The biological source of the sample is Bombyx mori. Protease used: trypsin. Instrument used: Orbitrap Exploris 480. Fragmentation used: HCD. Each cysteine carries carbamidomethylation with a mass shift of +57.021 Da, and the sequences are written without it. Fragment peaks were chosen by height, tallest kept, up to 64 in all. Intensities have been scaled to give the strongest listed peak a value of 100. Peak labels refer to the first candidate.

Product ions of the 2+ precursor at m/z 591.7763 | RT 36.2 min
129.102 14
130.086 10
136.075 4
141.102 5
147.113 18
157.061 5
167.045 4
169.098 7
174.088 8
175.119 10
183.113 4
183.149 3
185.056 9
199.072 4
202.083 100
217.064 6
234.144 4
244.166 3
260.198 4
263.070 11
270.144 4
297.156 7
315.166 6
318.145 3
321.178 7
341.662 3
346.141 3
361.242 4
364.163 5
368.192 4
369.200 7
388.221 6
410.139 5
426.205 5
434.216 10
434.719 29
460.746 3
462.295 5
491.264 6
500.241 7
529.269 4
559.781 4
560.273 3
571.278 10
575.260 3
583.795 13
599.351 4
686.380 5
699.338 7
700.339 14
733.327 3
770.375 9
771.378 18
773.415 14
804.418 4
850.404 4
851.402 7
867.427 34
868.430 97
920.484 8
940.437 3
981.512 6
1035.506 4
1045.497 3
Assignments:
m/z 147.113: y1 +K
m/z 260.198: y2 +L
m/z 361.242: y3 +T
m/z 462.295: y4 +T
m/z 599.351: y5 +H
m/z 686.380: y6 +S
m/z 773.415: y7 +S
m/z 920.484: y8 +F
m/z 460.746: y8(2+)
m/z 1035.506: y9 +D
m/z 263.070: b2 +M[Oxidation]D
m/z 410.139: b3 +F
m/z 129.102: y1-18
m/z 130.086: y1-17
m/z 199.072: b2-64
m/z 346.141: b3-64
m/z 559.781: p-64(2+)
Potential peptides:
#1 M[Oxidation]DFSSHTTLK, 90%
PTMs: oxidation on M1
Chemical formula: C50H79N13O18S
Mass error: -0.5 ppm
Share of listed intensity explained: 19%
Bond coverage: 9 of 9
Protein match: Ferritin (732949, Q1HQ02)
Residues: 116-125
Organism: Bombyx mori
Measured neutral mass: 1181.538 Da
Order not fixed by the main ion series: none